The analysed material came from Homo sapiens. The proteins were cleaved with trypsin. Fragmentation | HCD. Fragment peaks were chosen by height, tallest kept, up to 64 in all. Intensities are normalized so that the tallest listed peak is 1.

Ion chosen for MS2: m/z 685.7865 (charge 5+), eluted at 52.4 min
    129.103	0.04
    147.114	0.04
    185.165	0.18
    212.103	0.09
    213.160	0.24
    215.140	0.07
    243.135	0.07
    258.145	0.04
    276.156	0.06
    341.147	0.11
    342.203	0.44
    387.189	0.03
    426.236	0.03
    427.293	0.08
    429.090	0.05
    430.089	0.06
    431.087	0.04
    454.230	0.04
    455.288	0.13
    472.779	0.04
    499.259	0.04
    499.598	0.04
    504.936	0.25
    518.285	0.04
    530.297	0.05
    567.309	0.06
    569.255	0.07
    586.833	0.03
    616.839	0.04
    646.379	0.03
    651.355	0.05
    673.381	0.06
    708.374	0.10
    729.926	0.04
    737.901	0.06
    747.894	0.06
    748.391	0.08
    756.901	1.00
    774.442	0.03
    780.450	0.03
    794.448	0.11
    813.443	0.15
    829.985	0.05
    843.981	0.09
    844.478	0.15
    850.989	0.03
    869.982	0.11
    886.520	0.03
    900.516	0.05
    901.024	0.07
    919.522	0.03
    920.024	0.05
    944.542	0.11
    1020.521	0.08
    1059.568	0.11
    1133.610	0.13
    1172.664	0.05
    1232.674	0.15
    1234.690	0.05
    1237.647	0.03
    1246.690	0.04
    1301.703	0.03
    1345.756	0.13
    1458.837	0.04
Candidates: {"VLEIPYKGKDLSMIVLLPNEIDGLQKLEEK": 0.99}
Calculated monoisotopic mass: 3423.8939 Da; Precursor error: +0.7 ppm; Matched intensity: 80%; Cleavages seen: 19 of 29; Observed mass: 3423.896 Da
Marked peaks:
| m/z | ion |
|---|---|
| 147.114 | y1 |
| 276.156 | y2 |
| 518.285 | y4 |
| 646.379 | y5 |
| 774.442 | y6 |
| 944.542 | y8 |
| 472.779 | y8++ |
| 1059.568 | y9 |
| 530.297 | y9++ |
| 1172.664 | y10 |
| 586.833 | y10++ |
| 1301.703 | y11 |
| 651.355 | y11++ |
| 708.374 | y12++ |
| 756.901 | y13++ |
| 504.936 | y13+++ |
| 813.443 | y14++ |
| 869.982 | y15++ |
| 919.522 | y16++ |
| 213.160 | b2 |
| 342.203 | b3 |
| 455.288 | b4 |
| 900.516 | b8 |
| 737.901 | b13++ |
| 794.448 | b14++ |
| 843.981 | b15++ |
| 129.103 | y1-H2O |
| 258.145 | y2-H2O |
| 387.189 | y3-H2O |
| 747.894 | y13-H2O++ |
| 748.391 | y13-NH3++ |
| 1232.674 | b22-NH3++ |
| 185.165 | a2 |
| 427.293 | a4 |
| 212.103 | internal-PN |
| 215.140 | internal-LE-CO |
| 243.135 | internal-LE |
| 341.147 | internal-PNE |
| 454.230 | internal-LPNE |
| 569.255 | internal-PNEID |
| 844.478 | b15++ isotope |
| 920.024 | y16++ isotope |